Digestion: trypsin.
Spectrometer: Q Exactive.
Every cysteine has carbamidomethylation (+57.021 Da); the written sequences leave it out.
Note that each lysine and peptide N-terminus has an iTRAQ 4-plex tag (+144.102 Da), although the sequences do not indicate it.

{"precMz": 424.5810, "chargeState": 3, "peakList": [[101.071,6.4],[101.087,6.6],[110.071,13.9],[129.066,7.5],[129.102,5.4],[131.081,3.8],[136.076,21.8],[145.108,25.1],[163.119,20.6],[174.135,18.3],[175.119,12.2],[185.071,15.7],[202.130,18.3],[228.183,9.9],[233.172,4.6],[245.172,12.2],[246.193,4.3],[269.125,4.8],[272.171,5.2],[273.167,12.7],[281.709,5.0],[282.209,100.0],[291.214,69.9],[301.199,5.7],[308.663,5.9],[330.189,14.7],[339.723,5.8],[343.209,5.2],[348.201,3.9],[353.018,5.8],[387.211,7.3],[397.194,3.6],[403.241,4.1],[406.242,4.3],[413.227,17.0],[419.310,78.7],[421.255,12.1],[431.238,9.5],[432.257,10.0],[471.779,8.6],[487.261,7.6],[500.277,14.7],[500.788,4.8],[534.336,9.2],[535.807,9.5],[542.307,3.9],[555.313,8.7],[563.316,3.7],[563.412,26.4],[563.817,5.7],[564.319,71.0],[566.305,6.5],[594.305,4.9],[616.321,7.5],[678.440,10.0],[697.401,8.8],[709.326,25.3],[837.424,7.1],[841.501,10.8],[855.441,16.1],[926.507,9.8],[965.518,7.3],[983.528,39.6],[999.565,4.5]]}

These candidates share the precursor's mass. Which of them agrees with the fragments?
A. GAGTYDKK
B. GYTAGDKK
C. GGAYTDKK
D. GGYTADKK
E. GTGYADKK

The peptide is GAGTYDKK (A).

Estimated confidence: secure, 99%
Matched peaks: 101.071 = AG-CO internal; 129.066 = AG internal; 136.076 = immonium Y; 145.108 = intact tag; 174.135 = a1; 202.130 = b1; 245.172 = a2; 273.167 = b2; 282.209 = y2++; 291.214 = y1; 330.189 = b3; 339.723 = y3++; 403.241 = a4; 413.227 = b4-H2O; 421.255 = y4++; 431.238 = b4; 471.779 = y5++; 535.807 = y7++; 563.412 = y2; 566.305 = a5; 594.305 = b5; 678.440 = y3; 709.326 = b6; 841.501 = y4; 999.565 = y6